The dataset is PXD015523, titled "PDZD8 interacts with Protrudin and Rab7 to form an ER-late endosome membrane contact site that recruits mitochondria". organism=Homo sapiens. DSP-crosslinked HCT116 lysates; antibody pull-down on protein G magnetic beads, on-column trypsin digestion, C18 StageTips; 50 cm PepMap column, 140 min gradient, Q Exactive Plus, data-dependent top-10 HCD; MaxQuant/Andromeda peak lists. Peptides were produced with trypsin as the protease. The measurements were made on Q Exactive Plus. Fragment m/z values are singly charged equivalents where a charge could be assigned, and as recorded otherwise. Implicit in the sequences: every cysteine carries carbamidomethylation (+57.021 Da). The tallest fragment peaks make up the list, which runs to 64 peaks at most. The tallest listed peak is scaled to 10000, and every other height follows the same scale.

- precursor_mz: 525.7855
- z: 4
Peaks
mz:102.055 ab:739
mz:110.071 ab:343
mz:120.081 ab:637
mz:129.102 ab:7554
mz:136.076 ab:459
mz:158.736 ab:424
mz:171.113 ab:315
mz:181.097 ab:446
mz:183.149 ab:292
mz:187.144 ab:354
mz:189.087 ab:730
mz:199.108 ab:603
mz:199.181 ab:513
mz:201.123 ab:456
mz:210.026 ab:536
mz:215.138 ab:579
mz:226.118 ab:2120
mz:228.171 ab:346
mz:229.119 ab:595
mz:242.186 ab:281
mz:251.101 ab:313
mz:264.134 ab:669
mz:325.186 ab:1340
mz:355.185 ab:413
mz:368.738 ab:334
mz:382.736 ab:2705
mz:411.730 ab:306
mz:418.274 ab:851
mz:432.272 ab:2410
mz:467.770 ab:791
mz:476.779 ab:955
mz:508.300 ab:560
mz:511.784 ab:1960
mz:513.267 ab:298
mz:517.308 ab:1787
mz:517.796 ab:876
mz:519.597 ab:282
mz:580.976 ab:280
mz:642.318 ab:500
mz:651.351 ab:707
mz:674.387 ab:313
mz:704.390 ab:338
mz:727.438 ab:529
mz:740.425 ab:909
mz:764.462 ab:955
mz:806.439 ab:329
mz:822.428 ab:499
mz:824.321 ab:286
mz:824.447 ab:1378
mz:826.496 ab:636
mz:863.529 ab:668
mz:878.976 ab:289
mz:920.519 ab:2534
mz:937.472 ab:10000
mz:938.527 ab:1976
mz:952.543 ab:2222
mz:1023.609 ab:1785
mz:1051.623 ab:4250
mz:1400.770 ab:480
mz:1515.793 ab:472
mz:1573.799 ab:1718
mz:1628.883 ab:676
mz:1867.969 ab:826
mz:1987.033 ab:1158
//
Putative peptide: LTEQLDVKEEQIEELKR
Confidence: 90%
Calculated mass: 2099.1110 Da | Precursor mass error: +0.9 ppm | Matched intensity: 10% | From protein: Thyroid receptor-interacting protein 11 (TRIP11, Q15643) | Residues: 1736-1752 | Protein's organism: Homo sapiens | Observed mass: 2099.113 Da
Labelled peaks:
Imm-E 102.055
a_2 187.144
b_2 215.138
y_10^2+ 651.351
y_5 674.387
y_13-NH3^2+ 806.439
y_14^2+ 878.976
y_11 1400.770
y_12 1515.793
y_13 1628.883
y_15-H2O 1867.969
y_16 1987.033